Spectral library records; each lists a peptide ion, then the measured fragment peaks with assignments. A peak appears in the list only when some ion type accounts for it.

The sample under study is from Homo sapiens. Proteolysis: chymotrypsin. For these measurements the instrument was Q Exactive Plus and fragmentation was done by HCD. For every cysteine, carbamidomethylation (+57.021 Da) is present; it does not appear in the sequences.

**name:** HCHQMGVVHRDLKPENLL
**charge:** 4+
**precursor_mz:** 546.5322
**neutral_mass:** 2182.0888
m/z             intensidad (%)  asignación
===============================================
101.071         25              imm Q
104.053         15              imm M
110.072         53              imm H
132.102         30              y1
218.082         9               b3^2
227.103         19              internal-PE
245.186         11              y2
282.111         100             b4^2
298.097         38              b2
341.145         16              internal-PEN
347.631         16              b5^2
376.143         18              b6^2
417.146         20              b3-H2O
425.677         11              b7^2
435.157         21              b3
454.230         10              internal-PENL
490.899         10              b12^3
542.271         10              prec-NH3^4
542.523         11              prec-NH3^4 M+1
563.211         19              b4
585.326         15              y5
608.962         24              b15^3
646.974         11              b16^3
679.313         9               b11^2
735.851         16              b12^2
745.428         34              y13^2
799.890         11              b13^2
810.945         19              y14^2
END
Match probability: 0.90